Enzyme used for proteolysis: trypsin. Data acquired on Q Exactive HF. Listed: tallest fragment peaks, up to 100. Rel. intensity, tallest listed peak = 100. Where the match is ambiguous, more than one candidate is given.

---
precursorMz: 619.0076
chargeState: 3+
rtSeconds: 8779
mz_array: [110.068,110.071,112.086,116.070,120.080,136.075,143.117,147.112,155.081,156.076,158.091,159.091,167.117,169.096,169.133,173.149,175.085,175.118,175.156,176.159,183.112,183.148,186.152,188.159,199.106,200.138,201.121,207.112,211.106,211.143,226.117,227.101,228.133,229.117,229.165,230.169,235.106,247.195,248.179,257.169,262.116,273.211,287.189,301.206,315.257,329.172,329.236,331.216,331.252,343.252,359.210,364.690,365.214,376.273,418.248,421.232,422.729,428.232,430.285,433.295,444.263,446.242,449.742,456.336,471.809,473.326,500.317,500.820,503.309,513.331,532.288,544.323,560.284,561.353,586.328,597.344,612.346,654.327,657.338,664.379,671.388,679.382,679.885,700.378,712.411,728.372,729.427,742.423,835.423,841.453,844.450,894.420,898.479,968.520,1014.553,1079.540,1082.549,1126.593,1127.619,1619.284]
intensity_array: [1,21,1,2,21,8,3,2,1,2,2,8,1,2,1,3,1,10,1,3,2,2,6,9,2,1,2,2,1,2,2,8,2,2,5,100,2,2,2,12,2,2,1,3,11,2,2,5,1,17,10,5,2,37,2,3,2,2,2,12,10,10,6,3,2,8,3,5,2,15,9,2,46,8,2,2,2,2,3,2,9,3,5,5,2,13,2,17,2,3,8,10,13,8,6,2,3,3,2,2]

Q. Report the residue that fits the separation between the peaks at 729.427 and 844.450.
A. The spacing comes out at 115.023. That corresponds to aspartate (D), residue mass 115.027.

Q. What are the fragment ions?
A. 376.273 (y1); 513.331 (y2); 257.169 (y2 2+); 729.427 (y4); 365.214 (y4 2+); 844.450 (y5); 422.729 (y5 2+); 1014.553 (y7); 359.210 (b1); 446.242 (b2); 560.284 (b3); 657.338 (b4); 728.372 (b5); 841.453 (b6); 898.479 (b7); 1126.593 (b9); 428.232 (b2-H2O); 331.216 (a1); 418.248 (a2); 532.288 (a3); 700.378 (a5); 110.071 (imm(H)); 230.169 (intact tag)

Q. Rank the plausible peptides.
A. (+229.16)-ESNPALGIDCLHK(+229.16) (confidence 99%)

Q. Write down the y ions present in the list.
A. y1, y2, y4, y5 and y7.

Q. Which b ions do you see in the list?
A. b1, b2, b3, b4, b5, b6, b7 and b9.

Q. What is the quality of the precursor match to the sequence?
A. Using the theoretical m/z of 619.0098, one obtains an error of -3.5 ppm.